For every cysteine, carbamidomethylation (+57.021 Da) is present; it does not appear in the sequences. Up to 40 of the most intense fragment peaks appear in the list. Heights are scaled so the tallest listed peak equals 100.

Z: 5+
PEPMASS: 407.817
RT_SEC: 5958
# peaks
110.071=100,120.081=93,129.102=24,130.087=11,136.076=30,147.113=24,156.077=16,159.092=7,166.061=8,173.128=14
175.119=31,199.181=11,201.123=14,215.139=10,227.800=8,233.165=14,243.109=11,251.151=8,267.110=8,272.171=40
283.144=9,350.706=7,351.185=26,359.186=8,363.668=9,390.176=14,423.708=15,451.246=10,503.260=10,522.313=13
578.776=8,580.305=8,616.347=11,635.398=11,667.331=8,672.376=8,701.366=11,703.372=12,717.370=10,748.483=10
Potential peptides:
* MFYHISLEHEILLHPR (fairly high, 90%)
Mods: none
Elemental formula: C95H143N25O23S
Monoisotopic mass: 2034.0509 Da
Explained intensity: 56%
From protein: DNA-directed RNA polymerase II subunit RPB7 (Polr2g, P62488)
Protein positions: 1-16
Residues the ladder does not order: M1-I5, L7-E10, L13-H14
Peak identities: imm. H at 110.071, imm. F at 120.081, imm. Y at 136.076, internal-IS-28 at 173.128, y(1) at 175.119, internal-IS at 201.123, internal-HI at 251.151, internal-EH at 267.110, y(2) at 272.171, b(6)(2+) at 390.176, y(4) at 522.313, y(5) at 635.398, y(11)(2+) at 672.376, y(6) at 748.483

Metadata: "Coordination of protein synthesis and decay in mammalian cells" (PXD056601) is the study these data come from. Species sampled: Mus musculus. The proteins underwent trypsin digestion. The fragmentation method was HCD, and the measurements were made on Orbitrap Exploris 480.